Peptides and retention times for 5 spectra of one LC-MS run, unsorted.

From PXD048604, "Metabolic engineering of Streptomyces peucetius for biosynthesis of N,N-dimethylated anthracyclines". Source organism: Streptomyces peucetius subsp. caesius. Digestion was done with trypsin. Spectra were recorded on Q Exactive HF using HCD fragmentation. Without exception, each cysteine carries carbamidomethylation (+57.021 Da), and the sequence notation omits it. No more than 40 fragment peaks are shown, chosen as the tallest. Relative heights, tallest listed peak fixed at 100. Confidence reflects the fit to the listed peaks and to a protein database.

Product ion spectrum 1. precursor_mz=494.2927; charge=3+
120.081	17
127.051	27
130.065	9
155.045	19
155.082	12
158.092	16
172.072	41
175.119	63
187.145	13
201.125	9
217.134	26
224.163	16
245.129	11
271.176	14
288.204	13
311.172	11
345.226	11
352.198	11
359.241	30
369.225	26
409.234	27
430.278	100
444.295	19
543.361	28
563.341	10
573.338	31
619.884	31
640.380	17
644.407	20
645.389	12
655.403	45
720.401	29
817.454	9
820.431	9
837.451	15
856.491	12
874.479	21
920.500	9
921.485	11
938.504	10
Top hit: GNALRLPDTLAALR
Posterior probability: 99%
Also possible: n/a
Fragment assignments: y1 at 175.12; y2 at 288.20; y3 at 359.24; y4 at 430.28; y5 at 543.36; y6 at 644.41; y8 at 856.49; y10²⁺ at 563.34; y11²⁺ at 619.88; y12²⁺ at 655.40; b2 at 172.07; b8 at 837.45; b9 at 938.50; y1-NH3 at 158.09; y2-NH3 at 271.18; b2-NH3 at 155.05; b8-NH3 at 820.43; b9-H2O at 920.50; b9-NH3 at 921.49
Retention time: 52.2 min

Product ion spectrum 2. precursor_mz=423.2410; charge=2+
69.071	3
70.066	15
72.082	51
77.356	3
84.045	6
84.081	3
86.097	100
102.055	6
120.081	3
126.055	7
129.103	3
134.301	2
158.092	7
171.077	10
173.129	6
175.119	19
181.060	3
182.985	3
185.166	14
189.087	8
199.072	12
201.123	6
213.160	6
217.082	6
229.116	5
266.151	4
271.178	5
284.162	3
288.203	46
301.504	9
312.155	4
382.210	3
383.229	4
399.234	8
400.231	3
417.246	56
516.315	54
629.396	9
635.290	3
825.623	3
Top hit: ESIVELR
Posterior probability: 99%
Also possible: n/a
Fragment assignments: y1 at 175.12; y2 at 288.20; y3 at 417.25; y4 at 516.32; y5 at 629.40; b2 at 217.08; y1-NH3 at 158.09; y2-NH3 at 271.18; y3-H2O at 399.23; b2-H2O at 199.07; b3-H2O at 312.16; a1 at 102.06; a2 at 189.09; SI-CO internal at 173.13; IV-CO internal at 185.17; SI internal at 201.12; IV internal at 213.16; VE internal at 229.12; imm. V at 72.08; imm. E-H2O at 84.05; imm. L/I at 86.10
Retention time: 34.4 min

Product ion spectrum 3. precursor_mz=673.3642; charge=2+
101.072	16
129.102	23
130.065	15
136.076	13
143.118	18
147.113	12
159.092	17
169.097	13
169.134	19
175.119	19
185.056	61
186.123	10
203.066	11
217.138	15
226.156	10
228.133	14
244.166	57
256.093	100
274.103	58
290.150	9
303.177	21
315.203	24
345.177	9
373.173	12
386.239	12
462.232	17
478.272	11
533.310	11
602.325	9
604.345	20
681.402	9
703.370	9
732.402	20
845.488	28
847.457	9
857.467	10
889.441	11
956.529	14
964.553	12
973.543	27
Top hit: DSAVQLQAFAAPK
Posterior probability: 99%
Also possible: n/a
Fragment assignments: y1 at 147.11; y2 at 244.17; y3 at 315.20; y4 at 386.24; y5 at 533.31; y6 at 604.35; y7 at 732.40; y8 at 845.49; y9 at 973.54; b2 at 203.07; b3 at 274.10; b4 at 373.17; y1-H2O at 129.10; y2-H2O at 226.16; y9-NH3 at 956.53; b2-H2O at 185.06; b3-H2O at 256.09; a4 at 345.18; AP internal at 169.10; VQ internal at 228.13; AFA internal at 290.15; imm. Q at 101.07
Retention time: 43.2 min

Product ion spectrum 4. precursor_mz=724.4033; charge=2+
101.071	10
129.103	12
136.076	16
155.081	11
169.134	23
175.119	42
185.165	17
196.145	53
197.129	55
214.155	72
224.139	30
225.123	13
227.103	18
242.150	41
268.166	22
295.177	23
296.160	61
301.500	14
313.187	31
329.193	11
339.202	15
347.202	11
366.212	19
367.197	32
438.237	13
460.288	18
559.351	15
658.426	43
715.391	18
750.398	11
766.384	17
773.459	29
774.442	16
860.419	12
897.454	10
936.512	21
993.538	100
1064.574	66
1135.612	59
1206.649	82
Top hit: QLAAAGYDVVLTAR
Posterior probability: 99%
Also possible: n/a
Fragment assignments: y1 at 175.12; y3 at 347.20; y4 at 460.29; y5 at 559.35; y6 at 658.43; y7 at 773.46; y8 at 936.51; y9 at 993.54; y10 at 1064.57; y11 at 1135.61; y12 at 1206.65; b2 at 242.15; b3 at 313.19; y3-H2O at 329.19; b2-H2O at 224.14; b2-NH3 at 225.12; b3-H2O at 295.18; b3-NH3 at 296.16; b4-H2O at 366.21; b4-NH3 at 367.20; b5-NH3 at 438.24; a1 at 101.07; a2 at 214.16; precursor-H2O²⁺ at 715.39; imm. Y at 136.08
Retention time: 46.9 min

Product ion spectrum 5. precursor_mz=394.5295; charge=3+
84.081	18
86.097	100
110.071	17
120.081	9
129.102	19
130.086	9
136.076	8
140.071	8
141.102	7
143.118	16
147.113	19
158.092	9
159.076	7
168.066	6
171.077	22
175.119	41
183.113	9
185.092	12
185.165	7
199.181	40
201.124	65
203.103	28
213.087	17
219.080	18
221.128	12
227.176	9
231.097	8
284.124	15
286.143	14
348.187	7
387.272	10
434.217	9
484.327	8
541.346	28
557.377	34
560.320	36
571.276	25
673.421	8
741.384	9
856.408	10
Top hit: DLPDAVHQMR
Posterior probability: 99%
Also possible: n/a
Fragment assignments: y1 at 175.12; y3 at 434.22; y4 at 571.28; y4²⁺ at 286.14; y6 at 741.38; y7 at 856.41; y1-NH3 at 158.09; a2 at 201.12; PDA internal at 284.12; imm. L/I at 86.10; imm. H at 110.07
Retention time: 30.7 min